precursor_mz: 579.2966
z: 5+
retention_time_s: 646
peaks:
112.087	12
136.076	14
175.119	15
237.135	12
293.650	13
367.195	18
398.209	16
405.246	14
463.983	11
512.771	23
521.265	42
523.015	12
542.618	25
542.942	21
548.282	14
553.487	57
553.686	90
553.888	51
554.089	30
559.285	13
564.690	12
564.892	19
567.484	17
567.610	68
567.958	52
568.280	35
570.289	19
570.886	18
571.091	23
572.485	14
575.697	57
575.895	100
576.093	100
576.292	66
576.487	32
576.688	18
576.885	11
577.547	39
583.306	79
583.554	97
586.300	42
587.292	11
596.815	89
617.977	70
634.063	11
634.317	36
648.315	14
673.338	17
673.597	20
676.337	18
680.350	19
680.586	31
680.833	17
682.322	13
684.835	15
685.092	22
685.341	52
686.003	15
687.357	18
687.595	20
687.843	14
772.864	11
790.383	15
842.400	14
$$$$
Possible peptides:
1. EGGYRPGAPRPEGGYRPAGGAPRPEGQR (prob. 90%)
Modified residues: none
Elemental formula: C123H190N44O38
Precursor error: +6.2 ppm
Intensity explained: 58%
Backbone bonds with an ion: 10 of 27
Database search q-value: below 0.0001
Source protein: Translation initiation factor IF-2 (infB, Q72ER1)
Species: Nitratidesulfovibrio vulgaris
Order not fixed by the main ion series: G2-R10, P11-E12, G13-Y15, G19-A21, P22-R23, P24-Q27
Identified fragments: y1 at 175.119, y5 at 586.300, y5 2+ at 293.650, y10 2+ at 512.771, y11 2+ at 548.282, y12 2+ at 596.815, y12 3+ at 398.209, y16 3+ at 542.618, y18 3+ at 617.977, y27 5+ at 553.487, b10 2+ at 521.265, b12 2+ at 634.317, b15 2+ at 772.864, b16 3+ at 567.610, b21 3+ at 685.341, y5-H2O at 568.280, b14-H2O 2+ at 682.322, b16-NH3 2+ at 842.400, prec-H2O 5+ at 575.697, prec-NH3 5+ at 575.895, imm. R-NH3 at 112.087, imm. Y at 136.076, y27 5+ iso1 at 553.686, y27 5+ iso2 at 553.888, y27 5+ iso3 at 554.089, prec-NH3 5+ iso1 at 576.093, prec-NH3 5+ iso2 at 576.292

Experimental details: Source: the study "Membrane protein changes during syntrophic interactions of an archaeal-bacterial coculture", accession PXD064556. The study's record names Nitratidesulfovibrio vulgaris str. Hildenborough and Methanococcus maripaludis S2. Experimental condition: material: whole cells; medium: CCMA medium, anaerobic, 37 °C; time: stationary phase. Digested with trypsin. Fragment spectra were generated by HCD and measured on Orbitrap Exploris 480.